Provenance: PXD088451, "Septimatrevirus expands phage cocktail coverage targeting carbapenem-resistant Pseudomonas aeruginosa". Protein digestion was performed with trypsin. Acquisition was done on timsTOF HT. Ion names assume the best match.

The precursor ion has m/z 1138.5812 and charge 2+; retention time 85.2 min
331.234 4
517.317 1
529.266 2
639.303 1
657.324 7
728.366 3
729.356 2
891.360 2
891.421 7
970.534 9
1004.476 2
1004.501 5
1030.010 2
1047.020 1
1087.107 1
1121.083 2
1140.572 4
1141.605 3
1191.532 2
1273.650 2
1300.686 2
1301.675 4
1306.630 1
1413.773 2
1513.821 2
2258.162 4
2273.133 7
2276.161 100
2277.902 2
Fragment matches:
m/z 331.234: y3 +IAK
m/z 517.317: y4 +W
m/z 970.534: y8
m/z 529.266: b6
m/z 657.324: b8 +GA
m/z 728.366: b9 +A
m/z 891.421: b10 +Y
m/z 1004.501: b11 +L
m/z 1306.630: b15
m/z 639.303: b8-H2O
m/z 2276.161: precursor
What it could be:
#1 ALAASDGAAYLSGSAPLENWIAK, probability 0.90
Chemical formula: C102H158N26O33 | Monoisotopic mass: 2275.1485 Da | Mass error: -0.3 ppm | Share of listed intensity explained: 75% | Neutral mass: 2275.148 Da